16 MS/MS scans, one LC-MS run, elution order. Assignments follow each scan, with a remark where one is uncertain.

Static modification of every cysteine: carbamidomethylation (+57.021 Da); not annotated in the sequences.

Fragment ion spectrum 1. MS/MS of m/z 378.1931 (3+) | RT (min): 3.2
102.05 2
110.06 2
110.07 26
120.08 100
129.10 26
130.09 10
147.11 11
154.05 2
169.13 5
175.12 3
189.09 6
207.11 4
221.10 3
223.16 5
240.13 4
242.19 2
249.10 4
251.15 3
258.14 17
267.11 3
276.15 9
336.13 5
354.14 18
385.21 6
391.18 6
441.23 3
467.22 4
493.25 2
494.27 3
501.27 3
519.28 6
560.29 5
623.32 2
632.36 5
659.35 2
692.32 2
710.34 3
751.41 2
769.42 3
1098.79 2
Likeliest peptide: FSEHIKDEK, confident, 99%
Order not shown by the fragments: S2-E3
Peak assignments:
- y1+, 147.11
- y2+, 276.15
- y3+, 391.18
- y4+, 519.28
- y5+, 632.36
- y6+, 769.42
- y6++, 385.21
- y8++, 493.25
- y1-H2O+, 129.10
- y1-NH3+, 130.09
- y2-H2O+, 258.14
- y4-H2O+, 501.27
- y6-H2O+, 751.41
- a2+, 207.11
- internal-HI-CO, 223.16
- internal-IK, 242.19
- internal-EH-H2O, 249.10
- internal-HI, 251.15
- internal-EH, 267.11
- internal-SEH-H2O, 336.13
- internal-SEH, 354.14
- internal-SEHI, 467.22
- internal-HIKD, 494.27
- imm E, 102.05
- imm H, 110.07
- imm F, 120.08

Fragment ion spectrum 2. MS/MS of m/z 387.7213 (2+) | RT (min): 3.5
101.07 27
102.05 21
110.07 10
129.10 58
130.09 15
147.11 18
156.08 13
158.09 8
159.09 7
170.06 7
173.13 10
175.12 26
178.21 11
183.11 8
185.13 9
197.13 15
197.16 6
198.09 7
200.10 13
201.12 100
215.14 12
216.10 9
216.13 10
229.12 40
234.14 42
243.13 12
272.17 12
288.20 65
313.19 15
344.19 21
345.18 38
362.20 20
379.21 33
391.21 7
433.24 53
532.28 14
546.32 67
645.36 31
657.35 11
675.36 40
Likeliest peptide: VELAQSK, confident, 99%
Order not shown by the fragments: none
Peak assignments:
- y1+, 147.11
- y2+, 234.14
- y3+, 362.20
- y4+, 433.24
- y5+, 546.32
- y6+, 675.36
- b2+, 229.12
- y1-H2O+, 129.10
- y1-NH3+, 130.09
- y2-H2O+, 216.13
- y3-H2O+, 344.19
- y3-NH3+, 345.18
- y6-H2O+, 657.35
- a2+, 201.12
- internal-LA, 185.13
- internal-QS-H2O, 198.09
- internal-AQ, 200.10
- internal-EL-CO, 215.14
- internal-QS, 216.10
- internal-EL, 243.13
- internal-LAQ, 313.19
- imm Q, 101.07
- imm E, 102.05

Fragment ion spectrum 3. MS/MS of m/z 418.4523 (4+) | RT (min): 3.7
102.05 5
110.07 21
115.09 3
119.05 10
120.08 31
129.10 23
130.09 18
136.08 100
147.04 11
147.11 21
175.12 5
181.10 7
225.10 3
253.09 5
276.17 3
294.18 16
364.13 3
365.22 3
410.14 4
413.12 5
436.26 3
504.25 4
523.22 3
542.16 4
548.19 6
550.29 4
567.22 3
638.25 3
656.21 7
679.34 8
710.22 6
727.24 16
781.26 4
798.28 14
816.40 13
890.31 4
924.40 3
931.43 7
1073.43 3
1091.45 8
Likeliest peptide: none found

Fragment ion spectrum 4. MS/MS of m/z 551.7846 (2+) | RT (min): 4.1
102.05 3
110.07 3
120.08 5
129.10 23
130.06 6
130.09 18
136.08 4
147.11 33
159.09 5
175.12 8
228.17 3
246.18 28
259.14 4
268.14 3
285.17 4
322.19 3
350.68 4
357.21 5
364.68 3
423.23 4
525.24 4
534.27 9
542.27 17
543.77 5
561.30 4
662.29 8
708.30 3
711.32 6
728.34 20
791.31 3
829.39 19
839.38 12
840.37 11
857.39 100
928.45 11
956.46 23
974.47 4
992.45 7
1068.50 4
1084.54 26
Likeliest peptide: QRQEWEVK, confident, 99%
Order not shown by the fragments: Q1-R2, Q3-E4
Peak assignments:
- y1+, 147.11
- y2+, 246.18
- y4+, 561.30
- b2+, 285.17
- b4+, 542.27
- b5+, 728.34
- b5++, 364.68
- b6+, 857.39
- b7+, 956.46
- y1-H2O+, 129.10
- y1-NH3+, 130.09
- y2-H2O+, 228.17
- y3-H2O+, 357.21
- b2-NH3+, 268.14
- b4-NH3+, 525.24
- b5-NH3+, 711.32
- b6-H2O+, 839.38
- b6-NH3+, 840.37
- a6+, 829.39
- imm E, 102.05
- imm W, 159.09

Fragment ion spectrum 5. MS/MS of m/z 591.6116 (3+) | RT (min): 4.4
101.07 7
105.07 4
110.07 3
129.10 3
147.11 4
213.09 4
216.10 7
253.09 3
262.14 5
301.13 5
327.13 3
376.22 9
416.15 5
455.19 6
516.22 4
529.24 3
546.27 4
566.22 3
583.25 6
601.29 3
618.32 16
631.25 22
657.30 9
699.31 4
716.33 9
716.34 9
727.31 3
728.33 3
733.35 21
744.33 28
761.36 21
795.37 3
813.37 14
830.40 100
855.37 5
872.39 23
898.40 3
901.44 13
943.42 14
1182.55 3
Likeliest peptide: SQYHDLQAPDNQQTK, confident, 99%
Order not shown by the fragments: S1-Q2, Y3-H4, N11-Q12, Q13-T14
Peak assignments:
- y1+, 147.11
- y5+, 618.32
- y6+, 733.35
- y7+, 830.40
- y8+, 901.44
- b2+, 216.10
- b4+, 516.22
- b5+, 631.25
- b6+, 744.33
- b7+, 872.39
- b8+, 943.42
- b12++, 699.31
- y1-H2O+, 129.10
- y5-NH3+, 601.29
- y7-NH3+, 813.37
- b6-NH3+, 727.31
- b7-NH3+, 855.37
- a6+, 716.34
- internal-PD, 213.09
- internal-HD, 253.09
- internal-YH, 301.13
- internal-PDN, 327.13
- internal-YHD, 416.15
- internal-PDNQ, 455.19
- internal-YHDL, 529.24
- internal-PDNQQ, 583.25
- imm Q, 101.07
- imm H, 110.07

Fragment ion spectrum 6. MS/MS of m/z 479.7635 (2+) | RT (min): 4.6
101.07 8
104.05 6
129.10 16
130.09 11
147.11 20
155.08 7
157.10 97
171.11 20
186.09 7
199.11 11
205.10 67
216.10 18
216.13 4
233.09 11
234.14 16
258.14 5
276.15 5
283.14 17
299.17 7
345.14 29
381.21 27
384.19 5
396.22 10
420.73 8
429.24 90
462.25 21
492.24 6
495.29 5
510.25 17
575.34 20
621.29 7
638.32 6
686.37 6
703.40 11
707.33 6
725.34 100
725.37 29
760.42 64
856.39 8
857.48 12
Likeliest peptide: TPGQIVSEK, confident, 99%
Order not shown by the fragments: V6-S7
Peak assignments:
- y1+, 147.11
- y2+, 276.15
- y4+, 462.25
- y5+, 575.34
- y6+, 703.40
- y7+, 760.42
- y8++, 429.24
- b2+, 199.11
- b4+, 384.19
- y1-H2O+, 129.10
- y1-NH3+, 130.09
- y2-H2O+, 258.14
- y6-NH3+, 686.37
- y8-NH3++, 420.73
- a2+, 171.11
- internal-PGQ, 283.14
- internal-GQI, 299.17
- internal-PGQI, 396.22
- internal-PGQIV, 495.29
- imm Q, 101.07

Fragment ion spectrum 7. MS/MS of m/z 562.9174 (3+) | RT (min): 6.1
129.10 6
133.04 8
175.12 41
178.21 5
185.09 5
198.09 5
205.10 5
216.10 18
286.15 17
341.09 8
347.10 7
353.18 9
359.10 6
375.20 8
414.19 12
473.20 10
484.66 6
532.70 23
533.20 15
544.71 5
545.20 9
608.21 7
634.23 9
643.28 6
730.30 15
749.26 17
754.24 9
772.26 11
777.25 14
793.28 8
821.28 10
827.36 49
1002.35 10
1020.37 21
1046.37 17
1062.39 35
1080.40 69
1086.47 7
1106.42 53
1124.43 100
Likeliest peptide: ESCPSVSIPSSDEHR, fairly confident, 90%
Order not shown by the fragments: E1-I8, S11-H14
Peak assignments:
- y1+, 175.12
- y5+, 643.28
- y6+, 730.30
- y7+, 827.36
- y7++, 414.19
- b3-H2O+, 359.10
- imm C(cam), 133.04

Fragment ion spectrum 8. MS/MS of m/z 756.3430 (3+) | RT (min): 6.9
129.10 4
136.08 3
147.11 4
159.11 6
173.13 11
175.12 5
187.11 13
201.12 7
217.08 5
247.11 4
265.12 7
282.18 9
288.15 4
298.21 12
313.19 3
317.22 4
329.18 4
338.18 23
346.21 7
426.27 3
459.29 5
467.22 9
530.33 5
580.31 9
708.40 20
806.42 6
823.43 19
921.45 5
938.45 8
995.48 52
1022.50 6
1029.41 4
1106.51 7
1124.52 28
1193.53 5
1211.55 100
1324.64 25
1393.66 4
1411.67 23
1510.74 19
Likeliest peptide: EYIEHCNTPTTDSDSSIAVK, fairly confident, 90%
Order not shown by the fragments: E1-T10, S13-I17, A18-V19
Peak assignments:
- y1+, 147.11
- y3+, 317.22
- y3++, 159.11
- y8+, 806.42
- y9+, 921.45
- y10+, 1022.50
- y1-H2O+, 129.10
- y11-NH3+, 1106.51
- b8-H2O+, 1029.41
- a2+, 265.12
- imm Y, 136.08

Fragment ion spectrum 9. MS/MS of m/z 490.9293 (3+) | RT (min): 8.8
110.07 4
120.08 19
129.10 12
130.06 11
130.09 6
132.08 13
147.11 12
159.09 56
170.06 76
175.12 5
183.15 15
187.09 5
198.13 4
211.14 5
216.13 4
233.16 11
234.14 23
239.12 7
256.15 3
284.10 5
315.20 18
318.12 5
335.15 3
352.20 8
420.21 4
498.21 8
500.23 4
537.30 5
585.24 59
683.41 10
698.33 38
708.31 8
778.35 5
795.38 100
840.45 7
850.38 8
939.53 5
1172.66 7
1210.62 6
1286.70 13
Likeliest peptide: LFFENHPASIPAK, fairly confident, 90%
Order not shown by the fragments: L1-F2, F3-H6, P7-I10, P11-A12
Peak assignments:
- y1+, 147.11
- y3+, 315.20
- y7+, 683.41
- y11+, 1210.62
- y1-H2O+, 129.10
- y1-NH3+, 130.09
- a2+, 233.16
- imm H, 110.07
- imm F, 120.08

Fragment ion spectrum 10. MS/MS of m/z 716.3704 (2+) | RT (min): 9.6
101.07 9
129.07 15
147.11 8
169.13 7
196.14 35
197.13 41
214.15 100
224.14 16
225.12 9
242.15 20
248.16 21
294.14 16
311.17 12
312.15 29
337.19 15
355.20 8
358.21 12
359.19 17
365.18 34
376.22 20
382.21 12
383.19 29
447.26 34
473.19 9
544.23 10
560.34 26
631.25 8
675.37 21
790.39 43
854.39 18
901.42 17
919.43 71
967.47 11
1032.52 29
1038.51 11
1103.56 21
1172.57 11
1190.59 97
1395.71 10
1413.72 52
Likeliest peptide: QISALEDDLAQTK, confident, 99%
Order not shown by the fragments: Q1-I2
Peak assignments:
- y1+, 147.11
- y2+, 248.16
- y3+, 376.22
- y4+, 447.26
- y5+, 560.34
- y6+, 675.37
- y7+, 790.39
- y8+, 919.43
- y9+, 1032.52
- y10+, 1103.56
- y11+, 1190.59
- b2+, 242.15
- y3-H2O+, 358.21
- y3-NH3+, 359.19
- y8-H2O+, 901.42
- y11-H2O+, 1172.57
- b2-H2O+, 224.14
- b2-NH3+, 225.12
- b3-H2O+, 311.17
- b3-NH3+, 312.15
- b4-H2O+, 382.21
- b4-NH3+, 383.19
- b8-H2O+, 854.39
- b9-H2O+, 967.47
- b10-H2O+, 1038.51
- a1+, 101.07
- a2+, 214.15
- internal-LEDD, 473.19

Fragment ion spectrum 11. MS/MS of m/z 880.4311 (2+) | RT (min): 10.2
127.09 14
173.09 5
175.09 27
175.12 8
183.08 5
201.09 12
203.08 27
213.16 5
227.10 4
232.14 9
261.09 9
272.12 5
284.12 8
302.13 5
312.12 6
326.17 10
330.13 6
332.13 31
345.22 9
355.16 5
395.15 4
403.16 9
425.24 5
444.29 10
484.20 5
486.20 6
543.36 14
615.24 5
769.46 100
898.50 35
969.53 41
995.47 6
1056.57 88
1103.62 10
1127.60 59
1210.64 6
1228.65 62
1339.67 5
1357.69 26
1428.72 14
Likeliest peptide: AMEAETASAEPEVVLGR, confident, 99%
Order not shown by the fragments: A1-M2, P11-E12
Peak assignments:
- y1+, 175.12
- y2+, 232.14
- y3+, 345.22
- y4+, 444.29
- y5+, 543.36
- y7+, 769.46
- y8+, 898.50
- y9+, 969.53
- y10+, 1056.57
- y11+, 1127.60
- y12+, 1228.65
- y13+, 1357.69
- y14+, 1428.72
- b2+, 203.08
- b3+, 332.13
- b4+, 403.16
- y12-H2O+, 1210.64
- b6-H2O+, 615.24
- a2+, 175.09
- internal-TA, 173.09
- internal-EA-H2O, 183.08
- internal-EA, 201.09
- internal-VL, 213.16
- internal-EP, 227.10
- internal-ME, 261.09
- internal-AET-H2O, 284.12
- internal-AET, 302.13
- internal-EAE-H2O, 312.12
- internal-PEV, 326.17
- internal-EAE, 330.13
- internal-PEVV, 425.24

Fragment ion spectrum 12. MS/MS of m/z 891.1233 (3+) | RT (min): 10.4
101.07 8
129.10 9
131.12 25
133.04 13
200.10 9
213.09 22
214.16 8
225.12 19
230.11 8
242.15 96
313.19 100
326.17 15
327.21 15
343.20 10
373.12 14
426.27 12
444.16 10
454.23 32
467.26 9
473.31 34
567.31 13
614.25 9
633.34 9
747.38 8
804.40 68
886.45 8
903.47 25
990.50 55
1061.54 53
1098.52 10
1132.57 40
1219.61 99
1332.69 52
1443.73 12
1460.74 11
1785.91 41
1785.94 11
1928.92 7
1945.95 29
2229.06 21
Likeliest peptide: IQALQTACPDLQLSAASVGNCPTKK, confident, 99%
Order not shown by the fragments: I1-Q2, Q5-A7, P9-D10, P22-K25
Peak assignments:
- y4+, 473.31
- y5+, 633.34
- y6+, 747.38
- y7+, 804.40
- y8+, 903.47
- y9+, 990.50
- y10+, 1061.54
- y11+, 1132.57
- y12+, 1219.61
- y13+, 1332.69
- y14+, 1460.74
- y17+, 1785.91
- y18+, 1945.95
- b2+, 242.15
- b3+, 313.19
- b4+, 426.27
- b8+, 886.45
- b10+, 1098.52
- y1-H2O+, 129.10
- y14-NH3+, 1443.73
- y18-NH3+, 1928.92
- y21-NH3+, 2229.06
- b2-NH3+, 225.12
- a2+, 214.16
- internal-QA, 200.10
- internal-PD, 213.09
- internal-QT, 230.11
- internal-PDL, 326.17
- internal-LQT, 343.20
- internal-CPD, 373.12
- internal-ACPD, 444.16
- internal-PDLQ, 454.23
- internal-PDLQL, 567.31
- imm Q, 101.07
- imm C(cam), 133.04

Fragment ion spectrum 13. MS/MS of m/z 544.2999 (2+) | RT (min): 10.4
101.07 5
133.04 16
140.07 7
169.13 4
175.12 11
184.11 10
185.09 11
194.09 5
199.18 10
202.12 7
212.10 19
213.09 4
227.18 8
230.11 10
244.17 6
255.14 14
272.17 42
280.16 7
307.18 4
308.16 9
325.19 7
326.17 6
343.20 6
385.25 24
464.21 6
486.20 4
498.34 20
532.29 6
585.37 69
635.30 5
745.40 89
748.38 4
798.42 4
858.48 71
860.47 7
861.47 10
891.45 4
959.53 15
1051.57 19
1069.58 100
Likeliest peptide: QTLCSLLPR, confident, 99%
Order not shown by the fragments: none
Peak assignments:
- y1+, 175.12
- y2+, 272.17
- y3+, 385.25
- y4+, 498.34
- y5+, 585.37
- y6+, 745.40
- y7+, 858.48
- y8+, 959.53
- b2+, 230.11
- b3+, 343.20
- y2-NH3+, 255.14
- b2-H2O+, 212.10
- b2-NH3+, 213.09
- b3-H2O+, 325.19
- b3-NH3+, 326.17
- b4-NH3+, 486.20
- b7-H2O+, 798.42
- a1+, 101.07
- a2+, 202.12
- internal-LL-CO, 199.18
- internal-LL, 227.18
- imm C(cam), 133.04

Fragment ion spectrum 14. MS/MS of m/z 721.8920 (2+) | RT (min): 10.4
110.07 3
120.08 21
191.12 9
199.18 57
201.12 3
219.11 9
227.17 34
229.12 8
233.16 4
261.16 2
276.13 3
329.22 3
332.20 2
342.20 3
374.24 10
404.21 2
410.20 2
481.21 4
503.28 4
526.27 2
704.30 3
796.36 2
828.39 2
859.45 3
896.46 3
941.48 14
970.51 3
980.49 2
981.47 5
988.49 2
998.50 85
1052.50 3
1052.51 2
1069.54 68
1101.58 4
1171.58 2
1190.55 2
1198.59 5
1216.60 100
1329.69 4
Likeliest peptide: VEILENEIVQEK, fairly confident, 90%
Order not shown by the fragments: V1-E2, N6-I8, Q10-K12
Peak assignments:
- y3+, 404.21
- y4+, 503.28
- y7+, 859.45
- y8+, 988.49
- y9+, 1101.58
- b2+, 229.12
- b3+, 342.20
- a2+, 201.12

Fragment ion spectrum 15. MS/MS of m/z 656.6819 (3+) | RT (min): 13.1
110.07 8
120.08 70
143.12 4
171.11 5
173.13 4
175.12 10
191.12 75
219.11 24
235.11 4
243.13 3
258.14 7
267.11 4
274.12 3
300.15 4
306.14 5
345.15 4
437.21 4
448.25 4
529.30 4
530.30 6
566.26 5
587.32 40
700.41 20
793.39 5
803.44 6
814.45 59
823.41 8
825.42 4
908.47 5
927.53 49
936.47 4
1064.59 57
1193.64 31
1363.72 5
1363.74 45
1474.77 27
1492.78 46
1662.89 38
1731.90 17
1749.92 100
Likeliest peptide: AFSGLEGLEHLNLGGNAIR, confident, 99%
Order not shown by the fragments: A1-F2, G7-L8, G15-I18
Peak assignments:
- y1+, 175.12
- y5+, 530.30
- y6+, 587.32
- y7+, 700.41
- y8+, 814.45
- y9+, 927.53
- y10+, 1064.59
- y11+, 1193.64
- y13+, 1363.74
- y14+, 1492.78
- y15++, 803.44
- y16+, 1662.89
- y17+, 1749.92
- b2+, 219.11
- b3+, 306.14
- y14-H2O+, 1474.77
- y17-H2O+, 1731.90
- b4-H2O+, 345.15
- a2+, 191.12
- internal-GL-CO, 143.12
- internal-GL, 171.11
- internal-FS, 235.11
- internal-LE, 243.13
- internal-SGL, 258.14
- internal-EH, 267.11
- internal-GLE, 300.15
- internal-GLEH, 437.21
- imm H, 110.07
- imm F, 120.08

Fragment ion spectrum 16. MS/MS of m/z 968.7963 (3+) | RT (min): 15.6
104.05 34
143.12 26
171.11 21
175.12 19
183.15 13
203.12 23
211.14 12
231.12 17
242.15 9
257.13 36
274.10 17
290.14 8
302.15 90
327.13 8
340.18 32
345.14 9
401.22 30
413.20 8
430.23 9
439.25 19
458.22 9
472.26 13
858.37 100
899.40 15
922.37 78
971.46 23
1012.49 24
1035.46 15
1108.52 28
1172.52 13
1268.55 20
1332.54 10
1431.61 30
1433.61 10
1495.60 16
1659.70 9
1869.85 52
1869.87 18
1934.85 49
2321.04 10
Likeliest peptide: GIMVLAGDTLPIEVYCHLPVM[+15.9949]CEDR, fairly confident, 90%
Order not shown by the fragments: G1-I2, L5-V14, P19-E23
Peak assignments:
- y1+, 175.12
- y2+, 290.14
- y7+, 922.37
- y8+, 1035.46
- y9+, 1172.52
- y10+, 1332.54
- y11+, 1495.60
- b2+, 171.11
- b3+, 302.15
- b4+, 401.22
- y7-CH4SO+, 858.37
- y8-CH4SO+, 971.46
- y9-CH4SO+, 1108.52
- y10-CH4SO+, 1268.55
- y11-CH4SO+, 1431.61
- y15-CH4SO+, 1869.85
- a2+, 143.12
- internal-LAG, 242.15
- internal-GDT, 274.10
- internal-PIE, 340.18
- internal-AGDT, 345.14
- internal-PIEV, 439.25
- imm M, 104.05

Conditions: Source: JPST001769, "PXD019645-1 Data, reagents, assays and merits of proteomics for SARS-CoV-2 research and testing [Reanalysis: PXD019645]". The proteins were cleaved with trypsin. The measurements were made on Orbitrap Fusion Lumos.